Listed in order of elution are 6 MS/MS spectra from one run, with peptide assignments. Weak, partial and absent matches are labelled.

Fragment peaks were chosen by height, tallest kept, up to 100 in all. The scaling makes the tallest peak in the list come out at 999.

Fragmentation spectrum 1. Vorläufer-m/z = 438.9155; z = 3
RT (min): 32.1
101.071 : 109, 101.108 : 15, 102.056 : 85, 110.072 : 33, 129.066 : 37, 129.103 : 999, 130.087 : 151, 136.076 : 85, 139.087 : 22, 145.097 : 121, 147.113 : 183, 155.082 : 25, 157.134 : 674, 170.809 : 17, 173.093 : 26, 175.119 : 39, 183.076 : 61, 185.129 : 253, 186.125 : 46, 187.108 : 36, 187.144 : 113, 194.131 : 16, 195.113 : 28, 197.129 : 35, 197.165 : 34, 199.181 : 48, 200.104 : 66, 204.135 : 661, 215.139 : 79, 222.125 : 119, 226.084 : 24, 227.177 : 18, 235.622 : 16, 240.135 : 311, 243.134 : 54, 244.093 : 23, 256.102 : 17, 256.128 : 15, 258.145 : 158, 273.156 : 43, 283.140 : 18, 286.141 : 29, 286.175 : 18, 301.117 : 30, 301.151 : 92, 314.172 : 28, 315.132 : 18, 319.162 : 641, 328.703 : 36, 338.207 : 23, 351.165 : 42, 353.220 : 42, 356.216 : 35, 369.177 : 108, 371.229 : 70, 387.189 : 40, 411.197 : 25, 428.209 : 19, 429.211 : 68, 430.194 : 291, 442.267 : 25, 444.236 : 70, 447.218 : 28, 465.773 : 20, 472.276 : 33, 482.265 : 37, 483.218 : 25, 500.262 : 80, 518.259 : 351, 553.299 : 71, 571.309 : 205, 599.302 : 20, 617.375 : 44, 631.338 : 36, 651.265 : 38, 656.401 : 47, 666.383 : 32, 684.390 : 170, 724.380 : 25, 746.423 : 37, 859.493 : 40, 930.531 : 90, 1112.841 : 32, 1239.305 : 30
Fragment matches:
- 147.11: y_1 +K
- 204.14: y_2 +G
- 319.16: y_3 +N(deam)
- 447.22: y_4 +Q
- 518.26: y_5 +A
- 631.34: y_6 +L
- 185.13: b_2 +AL
- 314.17: b_3 +E
- 442.27: b_4 +K
- 571.31: b_5 +E
- 684.39: b_6 +L
- 129.10: y_1-H2O
- 130.09: y_1-NH3
- 186.13: y_2-H2O
- 187.11: y_2-NH3
- 301.15: y_3-H2O
- 429.21: y_4-H2O
- 430.19: y_4-NH3
- 553.30: b_5-H2O
- 666.38: b_6-H2O
- 157.13: a_2
- 286.18: a_3
- 656.40: a_6
- 199.18: internal LL-CO
- 200.10: internal AQ
- 215.14: internal LE-CO
- 227.18: internal LL
- 240.14: internal EK-H2O
- 243.13: internal LE
- 244.09: internal QN(deam)
- 258.15: internal EK
- 301.12: internal QN(deam)G
- 315.13: internal AQN(deam)
- 338.21: internal ELL-H2O
- 353.22: internal LEK-H2O
- 356.22: internal ELL
- 369.18: internal EKE-H2O
- 371.23: internal LEK
- 387.19: internal EKE
- 101.07: Q immonium
- 101.11: K immonium
- 102.06: E immonium
Candidate sequences:
  ALEKELLAQN(deam)GK (99%)

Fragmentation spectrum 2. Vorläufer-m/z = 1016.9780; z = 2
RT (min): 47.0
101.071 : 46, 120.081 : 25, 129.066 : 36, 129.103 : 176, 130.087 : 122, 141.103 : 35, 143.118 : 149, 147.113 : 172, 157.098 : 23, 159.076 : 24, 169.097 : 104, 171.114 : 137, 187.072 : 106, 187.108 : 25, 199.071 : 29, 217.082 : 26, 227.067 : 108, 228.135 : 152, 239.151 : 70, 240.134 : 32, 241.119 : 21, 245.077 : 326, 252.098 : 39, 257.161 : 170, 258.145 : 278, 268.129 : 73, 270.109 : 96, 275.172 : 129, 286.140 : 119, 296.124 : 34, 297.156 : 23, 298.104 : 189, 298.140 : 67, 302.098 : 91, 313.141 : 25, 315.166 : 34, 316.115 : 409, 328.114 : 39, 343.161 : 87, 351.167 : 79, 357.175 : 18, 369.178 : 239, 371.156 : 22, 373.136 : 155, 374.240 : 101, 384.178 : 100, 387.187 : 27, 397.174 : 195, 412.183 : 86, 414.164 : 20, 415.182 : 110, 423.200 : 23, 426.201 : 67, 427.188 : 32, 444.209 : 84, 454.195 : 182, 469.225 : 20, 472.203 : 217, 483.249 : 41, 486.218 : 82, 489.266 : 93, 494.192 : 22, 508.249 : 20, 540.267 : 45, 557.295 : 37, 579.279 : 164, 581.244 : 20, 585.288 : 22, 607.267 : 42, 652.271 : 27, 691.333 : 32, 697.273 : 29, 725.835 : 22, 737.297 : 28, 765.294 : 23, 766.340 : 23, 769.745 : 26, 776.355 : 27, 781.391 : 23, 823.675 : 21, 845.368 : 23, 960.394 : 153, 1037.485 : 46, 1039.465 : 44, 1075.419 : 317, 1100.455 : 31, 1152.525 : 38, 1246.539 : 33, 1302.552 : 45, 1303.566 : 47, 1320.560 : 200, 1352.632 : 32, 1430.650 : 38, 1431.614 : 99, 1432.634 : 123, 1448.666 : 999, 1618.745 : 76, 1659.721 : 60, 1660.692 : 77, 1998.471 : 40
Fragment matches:
- 147.11: y_1 +K
- 275.17: y_2 +Q
- 374.24: y_3 +V
- 489.27: y_4 +D
- 1037.49: y_9
- 1448.67: y_13
- 245.08: b_2 +ED
- 316.12: b_3 +A
- 415.18: b_4 +V
- 472.20: b_5 +G
- 585.29: b_6 +I
- 1659.72: b_16
- 129.10: y_1-H2O
- 130.09: y_1-NH3
- 257.16: y_2-H2O
- 258.15: y_2-NH3
- 1430.65: y_13-H2O
- 227.07: b_2-H2O
- 298.10: b_3-H2O
- 397.17: b_4-H2O
- 454.20: b_5-H2O
- 217.08: a_2
- 387.19: a_4
- 444.21: a_5
- 557.30: a_6
- 141.10: internal PA-CO
- 143.12: internal AV-CO
- 157.10: internal VG
- 159.08: internal DA-CO
- 169.10: internal PA
- 171.11: internal AV
- 187.07: internal DA
- 228.14: internal NL
- 286.14: internal DAV
- 297.16: internal NLS-H2O
- 298.14: internal PAE
- 315.17: internal NLS
- 343.16: internal DVQ
- 412.18: internal PAEN
- 101.07: Q immonium
Candidate sequences:
  EDAVGIPAENPNLSDDVQK with a sodium ion in place of a proton (+21.982 Da); the site is not settled (90%)

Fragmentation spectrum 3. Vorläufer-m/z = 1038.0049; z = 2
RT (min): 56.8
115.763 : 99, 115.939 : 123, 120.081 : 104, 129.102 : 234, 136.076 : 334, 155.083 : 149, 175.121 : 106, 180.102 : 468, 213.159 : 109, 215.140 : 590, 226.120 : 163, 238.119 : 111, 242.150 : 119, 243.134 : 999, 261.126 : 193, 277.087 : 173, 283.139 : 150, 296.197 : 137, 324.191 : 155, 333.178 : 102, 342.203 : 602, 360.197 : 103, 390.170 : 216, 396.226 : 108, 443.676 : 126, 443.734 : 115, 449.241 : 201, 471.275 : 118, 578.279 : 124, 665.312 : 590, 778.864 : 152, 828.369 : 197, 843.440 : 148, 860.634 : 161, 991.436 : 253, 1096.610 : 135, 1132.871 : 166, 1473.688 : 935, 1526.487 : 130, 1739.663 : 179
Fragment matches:
- 333.18: y_3 +GEK
- 578.28: y_6 +GST
- 665.31: y_7 +S
- 828.37: y_8 +Y
- 991.44: y_9 +Y
- 1473.69: y_15
- 243.13: b_2 +EL
- 342.20: b_3 +V
- 129.10: y_1-H2O
- 324.19: b_3-H2O
- 215.14: a_2
- 155.08: internal PG
- 213.16: internal LV
- 226.12: internal PGA
- 242.15: internal AGL
- 261.13: internal LM(ox)
- 283.14: internal PGAG
- 360.20: internal VLM(ox)
- 396.23: internal PGAGL
- 136.08: Y immonium
Candidate sequences:
  ELVLM(ox)PGAGLSYYSGSTGEK (90%)

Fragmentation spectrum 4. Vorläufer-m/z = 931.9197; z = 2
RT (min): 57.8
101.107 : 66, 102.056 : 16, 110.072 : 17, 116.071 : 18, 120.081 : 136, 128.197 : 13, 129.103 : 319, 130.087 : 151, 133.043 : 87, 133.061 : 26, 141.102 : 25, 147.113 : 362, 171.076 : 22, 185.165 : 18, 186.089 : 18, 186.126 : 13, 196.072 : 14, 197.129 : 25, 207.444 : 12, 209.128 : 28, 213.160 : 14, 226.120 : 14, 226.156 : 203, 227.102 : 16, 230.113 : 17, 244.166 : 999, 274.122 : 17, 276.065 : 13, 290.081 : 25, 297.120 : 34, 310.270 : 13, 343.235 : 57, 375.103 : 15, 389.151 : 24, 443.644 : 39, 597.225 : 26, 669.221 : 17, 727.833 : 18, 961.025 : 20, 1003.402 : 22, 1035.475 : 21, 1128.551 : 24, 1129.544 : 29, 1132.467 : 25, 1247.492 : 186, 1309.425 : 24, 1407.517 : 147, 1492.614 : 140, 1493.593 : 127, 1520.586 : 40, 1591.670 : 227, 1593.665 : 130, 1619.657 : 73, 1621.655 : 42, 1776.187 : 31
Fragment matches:
- 147.11: y_1 +K
- 244.17: y_2 +P
- 343.24: y_3 +V
- 1003.40: b_9
- 1132.47: b_10 +E
- 1247.49: b_11 +D
- 1407.52: b_12 +C(cam)
- 1520.59: b_13 +I
- 1619.66: b_14 +V
- 129.10: y_1-H2O
- 130.09: y_1-NH3
- 226.16: y_2-H2O
- 1492.61: a_13
- 1591.67: a_14
- 185.17: internal LV-CO
- 197.13: internal VP
- 213.16: internal LV
- 274.12: internal C(cam)I
- 276.07: internal DC(cam)
- 389.15: internal DC(cam)I
- 101.11: K immonium
- 102.06: E immonium
- 120.08: F immonium
- 133.04: C(cam) immonium
Candidate sequences:
  GSSTC(cam)ELVFEDC(cam)IVPK + a sodium ion in place of a proton (+21.982 Da) (site open) (40%)
  something else (60%)

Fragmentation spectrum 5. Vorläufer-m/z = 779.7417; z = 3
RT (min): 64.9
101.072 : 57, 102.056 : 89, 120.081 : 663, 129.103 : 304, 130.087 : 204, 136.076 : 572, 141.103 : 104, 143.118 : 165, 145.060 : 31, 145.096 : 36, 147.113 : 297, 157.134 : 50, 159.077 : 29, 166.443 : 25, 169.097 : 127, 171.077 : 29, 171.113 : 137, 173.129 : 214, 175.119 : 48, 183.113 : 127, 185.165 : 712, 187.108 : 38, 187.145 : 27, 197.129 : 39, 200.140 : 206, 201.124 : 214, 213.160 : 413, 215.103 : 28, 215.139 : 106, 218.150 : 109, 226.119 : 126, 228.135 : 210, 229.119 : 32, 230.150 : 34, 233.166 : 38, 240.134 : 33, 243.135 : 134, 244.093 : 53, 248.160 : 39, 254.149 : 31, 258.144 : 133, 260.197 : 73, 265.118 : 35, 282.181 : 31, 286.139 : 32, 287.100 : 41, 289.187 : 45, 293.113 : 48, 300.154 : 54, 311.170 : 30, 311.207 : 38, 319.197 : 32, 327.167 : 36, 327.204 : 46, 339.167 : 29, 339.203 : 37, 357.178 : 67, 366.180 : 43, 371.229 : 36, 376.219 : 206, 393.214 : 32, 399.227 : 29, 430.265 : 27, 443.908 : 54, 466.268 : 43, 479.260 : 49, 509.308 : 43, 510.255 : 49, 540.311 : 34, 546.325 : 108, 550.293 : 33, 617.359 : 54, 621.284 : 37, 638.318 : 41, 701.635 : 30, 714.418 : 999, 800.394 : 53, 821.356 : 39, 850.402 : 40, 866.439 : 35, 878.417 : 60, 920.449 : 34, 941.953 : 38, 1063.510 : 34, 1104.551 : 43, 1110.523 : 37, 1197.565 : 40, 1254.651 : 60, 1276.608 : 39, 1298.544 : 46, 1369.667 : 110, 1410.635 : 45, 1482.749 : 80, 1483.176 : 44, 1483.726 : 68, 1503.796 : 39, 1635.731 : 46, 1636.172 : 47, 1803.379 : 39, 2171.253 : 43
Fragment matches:
- 147.11: y_1 +K
- 218.15: y_2 +A
- 289.19: y_3 +A
- 145.10: y_3^2
- 376.22: y_4 +S
- 546.33: y_6 +GL
- 617.36: y_7 +A
- 714.42: y_8 +P
- 920.45: y_19^2
- 213.16: b_2 +VL
- 399.23: b_4 +AD
- 878.42: b_9
- 1276.61: b_13
- 129.10: y_1-H2O
- 130.09: y_1-NH3
- 200.14: y_2-H2O
- 201.12: y_2-NH3
- 185.17: a_2
- 371.23: a_4
- 141.10: internal PA-CO
- 143.12: internal AV-CO
- 159.08: internal SA
- 169.10: internal PA
- 171.11: internal AV
- 187.11: internal DV-CO
- 215.10: internal DV
- 226.12: internal PAG
- 228.14: internal IN
- 240.13: internal GLS-H2O
- 258.14: internal GLS
- 282.18: internal AIP
- 286.14: internal ADV
- 300.15: internal LAD
- 327.20: internal VIN
- 339.20: internal IPAG
- 136.08: Y immonium
Candidate sequences:
  VLADVEGAVINGNYAIPAGLSAAK + an aluminium ion in place of three protons (+23.958 Da) (site open) (90%)

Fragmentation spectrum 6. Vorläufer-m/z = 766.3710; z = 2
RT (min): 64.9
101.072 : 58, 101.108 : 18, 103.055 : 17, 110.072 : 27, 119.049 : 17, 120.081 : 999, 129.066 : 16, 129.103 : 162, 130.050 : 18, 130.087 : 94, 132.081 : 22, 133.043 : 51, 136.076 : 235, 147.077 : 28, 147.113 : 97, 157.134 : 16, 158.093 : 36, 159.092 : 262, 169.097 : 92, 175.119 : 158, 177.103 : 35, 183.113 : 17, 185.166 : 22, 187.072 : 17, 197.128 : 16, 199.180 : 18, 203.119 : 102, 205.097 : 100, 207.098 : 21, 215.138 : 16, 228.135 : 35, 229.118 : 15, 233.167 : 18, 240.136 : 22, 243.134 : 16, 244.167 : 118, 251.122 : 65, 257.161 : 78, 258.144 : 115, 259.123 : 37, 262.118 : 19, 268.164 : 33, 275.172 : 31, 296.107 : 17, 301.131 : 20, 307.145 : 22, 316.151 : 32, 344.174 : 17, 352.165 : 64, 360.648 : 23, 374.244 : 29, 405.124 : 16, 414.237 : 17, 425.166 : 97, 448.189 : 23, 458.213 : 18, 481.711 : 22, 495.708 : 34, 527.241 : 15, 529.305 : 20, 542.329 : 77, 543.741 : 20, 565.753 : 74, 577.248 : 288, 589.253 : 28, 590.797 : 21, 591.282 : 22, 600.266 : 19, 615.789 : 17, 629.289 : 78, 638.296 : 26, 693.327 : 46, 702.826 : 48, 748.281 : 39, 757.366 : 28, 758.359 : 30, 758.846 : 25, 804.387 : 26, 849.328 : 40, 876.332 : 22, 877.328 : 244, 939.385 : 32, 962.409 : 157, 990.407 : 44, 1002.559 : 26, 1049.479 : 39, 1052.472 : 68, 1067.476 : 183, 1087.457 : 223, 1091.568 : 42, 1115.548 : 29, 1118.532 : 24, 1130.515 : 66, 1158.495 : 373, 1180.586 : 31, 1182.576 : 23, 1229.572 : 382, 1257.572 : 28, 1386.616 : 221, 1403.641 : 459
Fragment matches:
- 147.11: y_1 +K
- 275.17: y_2 +Q
- 374.24: y_3 +V
- 542.33: y_5 +PA
- 1067.48: y_10
- 1180.59: y_11 +I
- 590.80: y_11^2
- 205.10: b_2 +FG
- 352.17: b_3 +F
- 877.33: b_8
- 990.41: b_9 +I
- 1087.46: b_10 +P
- 1158.50: b_11 +A
- 1257.57: b_12 +V
- 129.10: y_1-H2O
- 130.09: y_1-NH3
- 257.16: y_2-H2O
- 258.14: y_2-NH3
- 804.39: y_7-H2O
- 1049.48: y_10-H2O
- 177.10: a_2
- 849.33: a_8
- 962.41: a_9
- 1229.57: a_12
- 757.37: prec-H2O^2
- 228.14: internal IGG
- 268.16: internal PAV
- 101.07: Q immonium
- 101.11: K immonium
- 120.08: F immonium
Candidate sequences:
  FGFIGGMEIPAVQK + a calcium ion in place of two protons (+37.947 Da) (site open) (90%)

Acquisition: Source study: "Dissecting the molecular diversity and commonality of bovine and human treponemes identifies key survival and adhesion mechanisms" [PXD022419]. Experimental condition: material: cell pellet. Proteins were cut into peptides with trypsin. Spectra were acquired on Q Exactive.